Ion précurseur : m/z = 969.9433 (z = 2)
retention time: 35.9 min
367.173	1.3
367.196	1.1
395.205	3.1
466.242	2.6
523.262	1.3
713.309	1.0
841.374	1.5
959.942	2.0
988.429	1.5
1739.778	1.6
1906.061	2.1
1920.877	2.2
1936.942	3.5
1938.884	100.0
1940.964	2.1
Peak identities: {"367.196": "y3", "713.309": "y5", "841.374": "y6", "988.429": "y7", "395.205": "b4", "466.242": "b5", "523.262": "b6", "1938.884": "p"}
Putative peptide: VTGHAGGLEEFQC[Carbamidomethyl]WYGK
Match probability: 0.90
Chemical formula: C87H123N23O26S
Monoisotopic mass: 1937.8730 Da
Precursor mass error: -0.5 ppm
Explained intensity: 88%
Cleavages seen: 7 of 16
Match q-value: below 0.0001
From protein: Conserved hypothetical membrane protein (CCNA_02278, A0A0H3CAA0)
Location: 87-103
Neutral mass: 1937.872 Da
Order not fixed by the main ion series: V1-H4, G7-E10, C13-W14, Y15-K17

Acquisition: The sample was sourced from Caulobacter vibrioides NA1000. The sample: strain: NA1000; material: whole cells. enzyme=trypsin. Instrument for these spectra: timsTOF Pro.